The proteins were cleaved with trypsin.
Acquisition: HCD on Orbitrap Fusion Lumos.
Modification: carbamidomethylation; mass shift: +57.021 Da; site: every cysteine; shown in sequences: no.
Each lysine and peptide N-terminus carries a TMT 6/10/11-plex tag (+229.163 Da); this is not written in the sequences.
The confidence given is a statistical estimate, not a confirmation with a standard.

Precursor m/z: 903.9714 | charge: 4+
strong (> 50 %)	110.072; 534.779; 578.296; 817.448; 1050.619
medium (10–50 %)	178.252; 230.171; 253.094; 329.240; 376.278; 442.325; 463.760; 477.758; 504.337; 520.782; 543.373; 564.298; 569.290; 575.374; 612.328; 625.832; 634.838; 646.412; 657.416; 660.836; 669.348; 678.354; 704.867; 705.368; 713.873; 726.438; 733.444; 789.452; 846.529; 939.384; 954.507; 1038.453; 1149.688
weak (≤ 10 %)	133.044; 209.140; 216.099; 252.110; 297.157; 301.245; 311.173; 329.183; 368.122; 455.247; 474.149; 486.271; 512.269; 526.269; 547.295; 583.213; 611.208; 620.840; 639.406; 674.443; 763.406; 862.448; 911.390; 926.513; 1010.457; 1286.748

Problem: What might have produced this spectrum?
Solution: VLTNCHNSLSAVGGTINEDDHVFGLSAAQK, 99%

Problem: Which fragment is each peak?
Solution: 110.072 = imm H, 133.044 = imm C(cam), 216.099 = internal TN, 230.171 = tag ion, 252.110 = internal HN, 253.094 = internal DH, 301.245 = a1, 311.173 = internal LTN-H2O, 329.183 = internal LTN, 329.240 = b1, 368.122 = internal DDH, 376.278 = y1, 442.325 = b2, 474.149 = internal NEDD, 477.758 = b6++, 504.337 = y2, 526.269 = b7-NH3++, 534.779 = b7++, 543.373 = b3, 569.290 = b8-H2O++, 575.374 = y3, 578.296 = b8++, 625.832 = b9-H2O++, 634.838 = b9++, 639.406 = b4-H2O, 646.412 = y4, 657.416 = b4, 669.348 = b10-H2O++, 678.354 = b10++, 704.867 = b11-H2O++, 705.368 = b11-H2O++ 13C, 713.873 = b11++, 733.444 = y5, 763.406 = b12++, 789.452 = a5, 817.448 = b5, 846.529 = y6, 926.513 = a6, 954.507 = b6, 1050.619 = y8, 1149.688 = y9, 1286.748 = y10

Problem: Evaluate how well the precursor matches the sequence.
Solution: The mass error is +4.3 ppm, as the calculated m/z is 903.9675.

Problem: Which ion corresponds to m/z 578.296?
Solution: The ion b8++ accounts for m/z 578.296: the first 8 residues (VLTNCHNS), charge 2+.